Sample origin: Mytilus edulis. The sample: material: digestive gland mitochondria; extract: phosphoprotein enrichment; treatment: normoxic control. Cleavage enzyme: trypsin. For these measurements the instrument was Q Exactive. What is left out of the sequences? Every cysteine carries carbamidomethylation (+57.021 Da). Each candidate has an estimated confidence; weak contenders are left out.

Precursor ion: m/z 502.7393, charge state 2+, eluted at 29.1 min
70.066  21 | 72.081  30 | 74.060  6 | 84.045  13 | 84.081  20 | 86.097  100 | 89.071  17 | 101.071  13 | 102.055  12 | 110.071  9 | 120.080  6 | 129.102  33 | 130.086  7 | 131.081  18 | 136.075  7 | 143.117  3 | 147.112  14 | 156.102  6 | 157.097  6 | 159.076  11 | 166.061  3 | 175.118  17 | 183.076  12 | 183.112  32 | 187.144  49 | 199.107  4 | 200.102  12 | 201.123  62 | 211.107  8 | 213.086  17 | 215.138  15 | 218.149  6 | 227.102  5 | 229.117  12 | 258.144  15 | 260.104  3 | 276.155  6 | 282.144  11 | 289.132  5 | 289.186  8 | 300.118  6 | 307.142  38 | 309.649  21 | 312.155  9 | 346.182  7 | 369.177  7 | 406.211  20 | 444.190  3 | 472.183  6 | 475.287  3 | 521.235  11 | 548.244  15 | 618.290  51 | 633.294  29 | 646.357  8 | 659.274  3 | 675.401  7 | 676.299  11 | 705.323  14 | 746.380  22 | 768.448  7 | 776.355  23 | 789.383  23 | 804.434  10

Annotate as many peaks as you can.
147.112: y1; 307.142: y2; 406.211: y3; 521.235: y4; 618.290: y5; 309.649: y5++; 705.323: y6; 776.355: y7; 229.117: b2; 129.102: y1-H2O; 130.086: y1-NH3; 289.132: y2-H2O; 211.107: b2-H2O; 282.144: b3-H2O; 369.177: b4-H2O; 102.055: a1; 201.123: a2; 258.144: int VAS; 300.118: int SPD; 312.155: int PDV; 472.183: int PDVC; 70.066: P immonium; 72.081: V immonium; 84.045: E-H2O immonium; 84.081: K-NH3 immonium

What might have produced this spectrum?
#1 EVASPDVCK: 99%